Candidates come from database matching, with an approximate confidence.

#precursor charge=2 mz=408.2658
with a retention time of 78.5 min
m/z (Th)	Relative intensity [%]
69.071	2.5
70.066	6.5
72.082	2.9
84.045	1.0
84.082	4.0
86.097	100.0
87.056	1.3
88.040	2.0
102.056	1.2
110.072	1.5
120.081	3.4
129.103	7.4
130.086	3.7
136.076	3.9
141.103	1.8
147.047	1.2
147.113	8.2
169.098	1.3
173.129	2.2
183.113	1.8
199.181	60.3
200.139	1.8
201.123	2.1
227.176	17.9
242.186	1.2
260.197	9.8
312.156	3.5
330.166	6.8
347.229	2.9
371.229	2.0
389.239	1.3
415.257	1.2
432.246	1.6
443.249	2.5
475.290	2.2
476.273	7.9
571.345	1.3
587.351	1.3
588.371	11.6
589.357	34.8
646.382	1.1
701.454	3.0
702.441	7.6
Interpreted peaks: {"y1 +K": 147.11, "y2 +L": 260.20, "y3 +E": 389.24, "y4 +S": 476.27, "y5 +I": 589.36, "y6 +I": 702.44, "b2 +II": 227.18, "y1-H2O": 129.10, "y1-NH3": 130.09, "y2-H2O": 242.19, "y3-H2O": 371.23, "y5-H2O": 571.35, "a2": 199.18, "internal IS-CO": 173.13, "internal IS-H2O": 183.11, "internal IS": 201.12, "internal ISE-H2O": 312.16, "internal ISE": 330.17, "internal IISE": 443.25, "E-H2O immonium": 84.05, "K-NH3 immonium": 84.08, "L/I immonium": 86.10, "E immonium": 102.06}
Plausible peptides:
- IIISELK - toss-up
- LLISEIK - toss-up
Mass alone cannot separate the I and L versions.

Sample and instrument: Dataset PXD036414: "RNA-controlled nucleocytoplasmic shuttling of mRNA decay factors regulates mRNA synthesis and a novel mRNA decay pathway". The biological material was derived from Saccharomyces cerevisiae. Protein digestion was performed with trypsin. Measured on Q Exactive (HCD).